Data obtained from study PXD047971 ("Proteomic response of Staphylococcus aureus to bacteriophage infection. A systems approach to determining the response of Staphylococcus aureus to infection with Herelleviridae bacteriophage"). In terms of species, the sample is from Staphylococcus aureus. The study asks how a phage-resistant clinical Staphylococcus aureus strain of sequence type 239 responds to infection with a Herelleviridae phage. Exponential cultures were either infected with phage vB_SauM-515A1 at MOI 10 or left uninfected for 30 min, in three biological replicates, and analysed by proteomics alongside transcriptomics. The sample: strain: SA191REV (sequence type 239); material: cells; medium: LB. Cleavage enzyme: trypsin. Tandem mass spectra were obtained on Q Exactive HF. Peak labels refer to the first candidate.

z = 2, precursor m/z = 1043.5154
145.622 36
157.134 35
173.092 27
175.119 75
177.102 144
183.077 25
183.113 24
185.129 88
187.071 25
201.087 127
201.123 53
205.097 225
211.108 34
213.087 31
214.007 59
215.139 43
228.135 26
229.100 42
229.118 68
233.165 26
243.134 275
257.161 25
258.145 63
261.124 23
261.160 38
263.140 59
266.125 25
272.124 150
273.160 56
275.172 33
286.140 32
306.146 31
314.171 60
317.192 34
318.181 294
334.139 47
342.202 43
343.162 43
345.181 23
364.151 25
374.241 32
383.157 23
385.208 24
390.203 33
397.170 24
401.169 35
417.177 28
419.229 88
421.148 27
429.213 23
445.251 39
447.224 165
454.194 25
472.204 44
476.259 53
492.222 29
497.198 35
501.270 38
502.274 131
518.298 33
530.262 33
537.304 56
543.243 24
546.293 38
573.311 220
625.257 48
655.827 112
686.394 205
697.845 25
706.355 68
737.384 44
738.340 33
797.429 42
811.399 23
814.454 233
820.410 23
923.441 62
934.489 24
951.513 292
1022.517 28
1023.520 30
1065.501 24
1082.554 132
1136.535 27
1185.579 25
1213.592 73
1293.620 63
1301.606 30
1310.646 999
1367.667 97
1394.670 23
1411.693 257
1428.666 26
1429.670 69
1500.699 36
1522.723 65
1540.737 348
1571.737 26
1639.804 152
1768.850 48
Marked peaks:
157.134  int IA-CO
175.119  y1
177.102  a2
185.129  int IA
201.123  int EV-CO
205.097  b2
211.108  int EV-H2O
215.139  int LE-CO
229.100  int PM
229.118  int EV
233.165  int FL-CO
243.134  int LE
261.160  int FL
266.125  int HQ
317.192  y3
318.181  b3
342.202  int LEV
390.203  int FLE
419.229  a4
429.213  b4-H2O
445.251  y5
447.224  b4
476.259  y10^2
497.198  int PMMH
502.274  y6
518.298  a5
546.293  b5
573.311  y7
625.257  int PMMHQ
655.827  y13^2
686.394  y8
706.355  y14^2
738.340  int PMMHQI
797.429  y9-NH3
811.399  y16-H2O^2
814.454  y9
820.410  y16^2
934.489  y10-NH3
951.513  y10
1082.554  y11
1213.592  y12
1293.620  y13-NH3
1310.646  y13
1394.670  y14-NH3
1411.693  y14
1522.723  y15-H2O
1540.737  y15
1639.804  y16
1768.850  y17
Assignment: GFLEVETPMMHQIAGGAAAR
Confidence: near certain, 99%
Molecular formula: C90H144N26O27S2
Monoisotopic mass: 2085.0136 Da
Mass error: +1.3 ppm
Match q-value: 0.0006
Observed mass: 2085.016 Da